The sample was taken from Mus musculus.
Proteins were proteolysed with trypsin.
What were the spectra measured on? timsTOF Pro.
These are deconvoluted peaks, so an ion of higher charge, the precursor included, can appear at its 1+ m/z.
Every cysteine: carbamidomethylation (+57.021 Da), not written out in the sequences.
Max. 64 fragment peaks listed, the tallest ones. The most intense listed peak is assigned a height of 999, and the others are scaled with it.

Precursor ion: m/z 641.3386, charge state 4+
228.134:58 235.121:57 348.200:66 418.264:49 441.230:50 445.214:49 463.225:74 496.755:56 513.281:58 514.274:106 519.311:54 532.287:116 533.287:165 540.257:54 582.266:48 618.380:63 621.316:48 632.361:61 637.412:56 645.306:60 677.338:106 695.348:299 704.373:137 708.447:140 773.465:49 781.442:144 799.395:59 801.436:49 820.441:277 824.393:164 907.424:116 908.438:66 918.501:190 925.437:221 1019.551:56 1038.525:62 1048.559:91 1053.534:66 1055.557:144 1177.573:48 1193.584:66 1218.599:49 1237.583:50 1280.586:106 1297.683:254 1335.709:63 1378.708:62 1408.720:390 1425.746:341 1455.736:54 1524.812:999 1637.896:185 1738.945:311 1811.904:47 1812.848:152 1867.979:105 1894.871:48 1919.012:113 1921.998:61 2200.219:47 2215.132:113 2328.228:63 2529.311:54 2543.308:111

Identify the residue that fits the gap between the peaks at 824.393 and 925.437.
The match is threonine (T): gap 101.044, residue mass 101.048.

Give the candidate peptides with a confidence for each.
PHLPSYETLVQEIHHYVTSIAK
Match confidence: near certain, 98%
Alternative assignments: none

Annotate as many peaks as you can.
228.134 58 int. VQ
235.121 57 b2
348.200 66 b3
418.264 49 y4
441.230 50 n/a
445.214 49 n/a
463.225 74 b8²⁺
496.755 56 n/a
513.281 58 n/a
514.274 106 b5-H2O
519.311 54 y5
532.287 116 b5
533.287 165 n/a
540.257 54 n/a
582.266 48 n/a
618.380 63 y6
621.316 48 n/a
632.361 61 n/a
637.412 56 n/a
645.306 60 n/a
677.338 106 b6-H2O
695.348 299 b6
704.373 137 y12-H2O²⁺
708.447 140 n/a
773.465 49 n/a
781.442 144 y7
799.395 59 n/a
801.436 49 n/a
820.441 277 n/a
824.393 164 b7
907.424 116 b8-H2O
908.438 66 n/a
918.501 190 y8
925.437 221 b8
1019.551 56 n/a
1038.525 62 b9
1048.559 91 n/a
1053.534 66 n/a
1055.557 144 y9
1177.573 48 n/a
1193.584 66 n/a
1218.599 49 n/a
1237.583 50 n/a
1280.586 106 n/a
1297.683 254 y11
1335.709 63 n/a
1378.708 62 n/a
1408.720 390 y12-NH3
1425.746 341 y12
1455.736 54 n/a
1524.812 999 y13
1637.896 185 y14
1738.945 311 y15
1811.904 47 n/a
1812.848 152 n/a
1867.979 105 y16
1894.871 48 n/a
1919.012 113 n/a
1921.998 61 n/a
2200.219 47 n/a
2215.132 113 y19
2328.228 63 y20
2529.311 54 n/a
2543.308 111 n/a

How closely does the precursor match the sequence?
The deviation from the calculated m/z of 641.3392 is -1.0 ppm.